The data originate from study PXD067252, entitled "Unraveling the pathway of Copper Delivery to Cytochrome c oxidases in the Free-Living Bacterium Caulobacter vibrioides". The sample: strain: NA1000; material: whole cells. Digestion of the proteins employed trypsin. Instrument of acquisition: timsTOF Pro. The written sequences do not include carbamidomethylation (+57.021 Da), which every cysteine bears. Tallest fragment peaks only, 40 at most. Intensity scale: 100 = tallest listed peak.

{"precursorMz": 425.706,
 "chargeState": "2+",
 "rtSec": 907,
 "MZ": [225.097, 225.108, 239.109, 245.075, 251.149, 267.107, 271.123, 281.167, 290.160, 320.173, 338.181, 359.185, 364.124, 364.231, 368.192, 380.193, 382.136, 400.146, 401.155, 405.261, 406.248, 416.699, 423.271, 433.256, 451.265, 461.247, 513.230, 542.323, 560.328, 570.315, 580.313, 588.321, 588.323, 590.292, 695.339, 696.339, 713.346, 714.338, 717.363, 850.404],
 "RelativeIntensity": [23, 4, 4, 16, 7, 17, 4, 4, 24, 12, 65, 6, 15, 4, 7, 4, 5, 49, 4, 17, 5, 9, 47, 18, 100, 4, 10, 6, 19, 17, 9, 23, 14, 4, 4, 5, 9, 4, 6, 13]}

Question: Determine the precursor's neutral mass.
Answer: Using (m/z − 1.00728) × 2, the mass is 849.397 Da.

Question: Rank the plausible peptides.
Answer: HSLIHED (0.99)

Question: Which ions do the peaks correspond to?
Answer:
y3: 400.146
y4: 513.230
y6: 713.346
b2: 225.097
b3: 338.181
b4: 451.265
b5: 588.323
b6: 717.363
b6++: 359.185
y2-H2O: 245.075
y3-H2O: 382.136
y6-H2O: 695.339
b3-H2O: 320.173
b4-H2O: 433.256
b5-H2O: 570.315
a4: 423.271
a5: 560.328
precursor-H2O++: 416.699
precursor: 850.404
int IH: 251.149
int HE: 267.107
int LIH: 364.231
int IHE: 380.193

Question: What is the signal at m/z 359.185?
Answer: What appears at m/z 359.185 is b6++, namely the first 6 residues (HSLIHE), charge 2+.

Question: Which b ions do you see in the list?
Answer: b2, b3, b4, b5 and b6.

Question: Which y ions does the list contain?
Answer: y3, y4 and y6.

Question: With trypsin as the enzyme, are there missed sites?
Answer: Zero.